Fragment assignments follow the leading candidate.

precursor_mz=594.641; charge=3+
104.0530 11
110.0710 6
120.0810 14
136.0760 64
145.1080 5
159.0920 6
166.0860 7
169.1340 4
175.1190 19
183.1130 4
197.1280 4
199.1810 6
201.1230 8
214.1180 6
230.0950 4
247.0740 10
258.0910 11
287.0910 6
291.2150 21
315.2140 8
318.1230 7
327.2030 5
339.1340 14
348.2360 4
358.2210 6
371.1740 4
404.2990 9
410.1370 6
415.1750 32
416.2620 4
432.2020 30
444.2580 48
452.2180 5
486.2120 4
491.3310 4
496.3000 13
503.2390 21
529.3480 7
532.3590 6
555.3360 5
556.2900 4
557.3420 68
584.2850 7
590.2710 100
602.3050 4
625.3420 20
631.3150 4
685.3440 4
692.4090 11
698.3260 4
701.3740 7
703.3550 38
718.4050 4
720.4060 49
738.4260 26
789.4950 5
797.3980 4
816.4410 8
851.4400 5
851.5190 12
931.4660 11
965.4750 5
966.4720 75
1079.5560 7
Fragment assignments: 104.0530 is imm M; 136.0760 is imm Y; 145.1080 is intact tag; 175.1190 is y(1); 183.1130 is internal-LS-18; 201.1230 is internal-LS; 230.0950 is internal-PC[Carbamidomethyl]-28; 247.0740 is internal-MD; 258.0910 is internal-PC[Carbamidomethyl]; 315.2140 is b(2); 318.1230 is y(2)-17; 410.1370 is internal-YMD; 415.1750 is y(3)-17; 416.2620 is a(3); 432.2020 is y(3); 444.2580 is b(3); 486.2120 is y(4)-17; 503.2390 is y(4); 529.3480 is a(4); 557.3420 is b(4); 590.2710 is y(5); 685.3440 is y(6)-18; 692.4090 is a(5); 703.3550 is y(6); 720.4060 is b(5); 816.4410 is y(7); 851.4400 is b(6); 931.4660 is y(8); 966.4720 is b(7); 1079.5560 is b(8)
Sequence: [iTRAQ4plex]-GLELYMDLLSAPC[Carbamidomethyl]R
Certainty: 99%
Mods: an iTRAQ 4-plex tag on the N-terminus and carbamidomethylation on C13
Matched intensity: 72%
Bond coverage: 11 of 13
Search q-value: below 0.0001
Species: Mus musculus
Residues the ladder does not order: G1-L2, P12-C13

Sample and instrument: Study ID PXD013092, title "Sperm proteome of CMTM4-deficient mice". The analysed material came from Mus musculus. Conditions of this sample: material: sperm; itraq mix: Cmtm4 knockout and wild type. enzyme=trypsin. Note that the instrument was Q Exactive.